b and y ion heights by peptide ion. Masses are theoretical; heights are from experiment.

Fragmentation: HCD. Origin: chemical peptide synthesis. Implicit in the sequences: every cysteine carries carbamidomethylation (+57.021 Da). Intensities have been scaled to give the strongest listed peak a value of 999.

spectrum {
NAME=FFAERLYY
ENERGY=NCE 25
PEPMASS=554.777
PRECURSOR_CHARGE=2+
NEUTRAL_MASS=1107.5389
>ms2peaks
182.081=130 y1
295.144=215 b2
326.166=3 b5^2
345.145=57 y2
366.181=32 b3
382.708=17 b6^2
407.708=4 y6^2
458.229=3 y3
464.240=23 b7^2
481.243=30 y7^2
495.224=4 b4
614.330=36 y4
651.325=28 b5
743.372=125 y5
764.409=115 b6
814.409=999 y6
927.472=160 b7
961.478=190 y7
}

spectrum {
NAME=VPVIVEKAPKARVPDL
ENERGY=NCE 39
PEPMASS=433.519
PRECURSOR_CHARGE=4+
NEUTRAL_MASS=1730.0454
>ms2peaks
132.102=191 y1
197.128=999 b2
247.129=34 y2
296.197=49 b3
344.182=154 y3
399.745=45 y7^2
409.281=94 b4
430.275=8 b12^3
443.250=25 y4
448.272=224 y8^2
483.790=69 y9^2
508.349=14 b5
547.838=106 y10^2
599.351=48 y5
612.359=73 y11^2
661.893=141 y12^2
670.388=213 y6
718.435=78 y13^2
767.969=34 y14^2
798.483=120 y7
800.483=9 b15^2
895.536=792 y8
966.573=291 y9
1094.668=94 y10
1223.711=75 y11
1322.779=28 y12
}

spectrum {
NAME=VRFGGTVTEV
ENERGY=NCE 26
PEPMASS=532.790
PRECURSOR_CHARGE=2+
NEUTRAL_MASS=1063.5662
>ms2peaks
118.086=209 y1
247.129=150 y2
256.177=54 b2
309.672=16 b6^2
348.177=208 y3
359.206=65 b7^2
403.245=10 b3
409.730=236 b8^2
447.245=19 y4
460.267=38 b4
474.251=126 b9^2
517.288=31 b5
618.336=275 b6
717.404=999 b7
809.404=16 y8
818.452=776 b8
947.495=644 b9
965.505=16 y9
}

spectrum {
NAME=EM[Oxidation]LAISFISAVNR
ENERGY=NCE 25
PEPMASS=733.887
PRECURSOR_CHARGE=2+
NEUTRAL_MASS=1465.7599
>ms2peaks
175.119=17 y1
277.085=166 b2
289.162=68 y2
388.230=41 y3
390.169=123 b3
459.267=73 y4
461.206=228 b4
503.788=6 y9^2
546.299=295 y5
574.291=127 b5
595.848=6 y11^2
659.383=220 y6
661.323=30 b6
669.366=13 y12^2
806.452=227 y7
808.391=29 b7
893.484=999 y8
921.475=25 b8
1006.568=442 y9
1008.507=6 b9
1077.605=225 y10
1178.613=5 b11
1190.689=190 y11
}

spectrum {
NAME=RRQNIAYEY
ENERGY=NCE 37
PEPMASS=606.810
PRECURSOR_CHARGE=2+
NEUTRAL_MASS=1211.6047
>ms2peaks
182.081=626 y1
278.159=625 b4^2
311.124=247 y2
313.210=112 b2
334.701=319 b5^2
370.220=999 b6^2
441.268=62 b3
451.751=537 b7^2
474.187=35 y3
516.273=701 b8^2
555.311=95 b4
668.395=109 b5
739.432=211 b6
902.495=53 b7
1031.538=18 b8
1056.511=41 y8
}

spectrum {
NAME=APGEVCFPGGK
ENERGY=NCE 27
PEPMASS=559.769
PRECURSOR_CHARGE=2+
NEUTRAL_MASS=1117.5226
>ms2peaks
147.113=11 y1
169.097=86 b2
204.134=12 y2
226.119=23 b3
261.156=17 y3
333.157=1 y6^2
355.161=71 b4
358.208=124 y4
382.692=15 y7^2
447.213=3 y8^2
454.230=37 b5
475.724=9 y9^2
505.277=41 y5
524.250=999 y10^2
614.260=11 b6
665.308=111 y6
761.329=25 b7
764.376=106 y7
858.381=3 b8
893.419=26 y8
915.403=3 b9
950.440=195 y9
972.424=6 b10
1047.493=14 y10
}

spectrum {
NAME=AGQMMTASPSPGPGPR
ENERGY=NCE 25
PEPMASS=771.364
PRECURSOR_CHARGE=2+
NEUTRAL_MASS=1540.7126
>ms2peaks
129.066=10 b2
257.124=212 b3
272.172=7 y2
388.165=142 b4
426.246=27 y4
483.267=8 y5
519.205=198 b5
577.785=12 y12^2
580.320=242 y6
620.253=113 b6
643.305=35 y13^2
667.352=34 y7
691.290=158 b7
707.334=42 y14^2
764.405=999 y8
778.322=224 b8
851.437=737 y9
922.474=427 y10
962.407=86 b10
1023.522=624 y11
1116.481=10 b12
1154.562=267 y12
1285.603=109 y13
}

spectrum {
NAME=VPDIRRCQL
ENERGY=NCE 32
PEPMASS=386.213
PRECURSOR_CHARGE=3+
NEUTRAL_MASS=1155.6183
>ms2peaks
132.102=20 y1
197.128=15 b2
366.700=528 y5^2
420.191=5 y3
423.242=999 y6^2
480.756=283 y7^2
529.282=611 y8^2
576.292=35 y4
}

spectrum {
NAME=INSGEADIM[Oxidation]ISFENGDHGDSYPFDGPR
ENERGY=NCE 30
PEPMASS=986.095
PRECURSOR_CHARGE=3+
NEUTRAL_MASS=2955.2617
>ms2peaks
175.119=46 y1
228.134=262 b2
329.193=999 y3
624.276=48 y11^2
688.341=295 y6
767.321=77 y14^2
851.405=72 y7
905.377=58 y16^2
938.437=198 y8
948.893=303 y17^2
1005.435=169 y18^2
1078.953=206 y19^2
1110.485=164 y10
1193.008=65 y21^2
1228.527=124 y22^2
1247.544=66 y11
1321.559=48 y24^2
}

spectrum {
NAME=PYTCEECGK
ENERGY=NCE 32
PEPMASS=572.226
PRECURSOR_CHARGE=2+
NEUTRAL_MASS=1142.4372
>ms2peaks
147.113=197 y1
204.134=132 y2
261.123=406 b2
362.171=195 b3
364.165=190 y3
622.250=138 y5
782.281=330 y6
883.328=999 y7
1046.392=516 y8
}

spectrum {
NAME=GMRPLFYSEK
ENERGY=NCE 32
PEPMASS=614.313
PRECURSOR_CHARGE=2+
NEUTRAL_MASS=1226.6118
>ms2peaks
147.113=999 y1
189.069=49 b2
276.155=272 y2
345.170=467 b3
351.691=56 b6^2
363.187=445 y3
433.223=57 b7^2
442.223=18 b4
442.232=18 y7^2
476.739=61 b8^2
520.282=38 y8^2
526.251=199 y4
555.307=228 b5
585.802=56 y9^2
673.319=122 y5
702.376=731 b6
865.439=587 b7
883.456=330 y7
952.471=459 b8
1039.557=43 y8
1081.514=686 b9
}